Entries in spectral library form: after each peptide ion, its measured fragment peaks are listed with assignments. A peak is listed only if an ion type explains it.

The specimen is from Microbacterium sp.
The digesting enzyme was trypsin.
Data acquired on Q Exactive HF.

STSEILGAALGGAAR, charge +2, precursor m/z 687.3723
(112.087 1) "immonium R-NH3"
(143.082 3) "int AA"
(157.133 1) "int AL-CO"
(161.092 5) "a2"
(171.077 7) "b2-H2O"
(175.119 15) "y1"
(185.128 2) "int AL"
(189.087 15) "b2"
(199.073 3) "int SE-H2O"
(199.181 7) "int IL-CO"
(217.082 17) "int SE"
(227.177 2) "int IL"
(228.134 2) "int LGG"
(246.157 2) "y2"
(258.109 12) "b3-H2O"
(276.122 2) "b3"
(300.119 3) "int TSE-H2O"
(312.154 4) "int SEI-H2O"
(318.130 2) "int TSE"
(330.166 14) "int SEI"
(374.215 4) "y4"
(377.169 2) "a4"
(387.150 22) "b4-H2O"
(405.160 20) "b4"
(431.238 20) "y5"
(443.249 2) "int SEIL"
(490.253 5) "a5"
(500.239 7) "b5-H2O"
(518.243 8) "b5"
(544.319 16) "y6"
(615.356 23) "y7"
(743.416 100) "y9"
(856.500 71) "y10"
(969.588 18) "y11"
(1098.642 5) "y12"
(1185.675 6) "y13"
Probability correct: 99%

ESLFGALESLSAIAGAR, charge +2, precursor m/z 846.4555
(120.081 100) "immonium F"
(175.119 43) "y1"
(199.071 43) "b2-H2O"
(205.096 12) "int FG"
(217.082 23) "b2"
(261.158 12) "int LF"
(276.134 17) "int FGA"
(312.155 51) "b3-H2O"
(330.167 16) "b3"
(374.214 17) "y4"
(558.338 15) "y6"
(645.370 24) "y7"
(758.451 17) "y8"
(974.523 60) "y10"
(1087.608 48) "y11"
(1215.663 48) "y13"
Probability correct: 99%

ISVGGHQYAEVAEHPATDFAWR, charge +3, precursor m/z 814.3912
(173.130 3) "a2"
(175.119 13) "y1"
(183.113 3) "b2-H2O"
(201.123 6) "b2"
(267.109 4) "int EH"
(338.146 3) "int AEH"
(579.303 12) "y4"
(679.356 3) "b7"
(795.374 4) "y6"
(866.418 6) "y7"
(913.454 4) "b9"
(963.469 100) "y8"
(1042.488 14) "b10"
(1100.522 10) "y9"
(1141.551 5) "b11"
(1212.624 4) "b12"
(1229.583 4) "y10"
(1300.614 6) "y11"
(1341.639 18) "b13"
(1528.701 3) "y13"
Probability correct: 99%